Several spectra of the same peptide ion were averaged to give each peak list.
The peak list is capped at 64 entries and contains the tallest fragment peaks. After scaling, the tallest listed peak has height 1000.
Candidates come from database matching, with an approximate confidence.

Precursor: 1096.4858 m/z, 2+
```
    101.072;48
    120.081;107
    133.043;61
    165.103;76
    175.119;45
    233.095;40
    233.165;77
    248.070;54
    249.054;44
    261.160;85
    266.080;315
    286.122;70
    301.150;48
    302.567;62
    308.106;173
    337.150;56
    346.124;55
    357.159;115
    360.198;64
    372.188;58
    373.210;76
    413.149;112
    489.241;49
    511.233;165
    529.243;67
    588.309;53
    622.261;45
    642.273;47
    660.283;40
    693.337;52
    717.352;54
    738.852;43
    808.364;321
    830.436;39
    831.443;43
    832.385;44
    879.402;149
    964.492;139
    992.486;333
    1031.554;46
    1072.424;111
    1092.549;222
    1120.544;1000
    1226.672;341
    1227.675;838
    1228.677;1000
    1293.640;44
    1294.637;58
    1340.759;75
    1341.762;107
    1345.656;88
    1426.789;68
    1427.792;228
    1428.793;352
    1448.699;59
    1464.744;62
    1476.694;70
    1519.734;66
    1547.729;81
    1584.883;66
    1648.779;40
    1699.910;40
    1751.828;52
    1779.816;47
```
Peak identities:
- 266.080: y_2
- 413.149: y_3
- 1072.424: y_9
- 693.337: b_5
- 808.364: b_6
- 879.402: b_7
- 992.486: b_8
- 1120.544: b_9
- 1345.656: b_11
- 1476.694: b_12
- 738.852: b_12^2+
- 1547.729: b_13
- 1648.779: b_14
- 1779.816: b_15
- 248.070: y_2-H2O
- 964.492: a_8
- 1092.549: a_9
- 1448.699: a_12
- 1519.734: a_13
- 1751.828: a_15
- 357.159: internal PQM
- 529.243: internal PQMAT
- 660.283: internal PQMATM
- 101.072: imm. Q
- 120.081: imm. F
- 133.043: imm. C(cam)
Likeliest peptide: RYEMLDAIQPQMATMFC(cam)S (confidence 99%)
Share of listed intensity explained: 44%; Cleavages seen: 11 of 17; Order not fixed by the main ion series: R1-L5, P10-Q11, C17-S18

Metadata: The sample was taken from Escherichia coli. MS/MS fragmentation: HCD.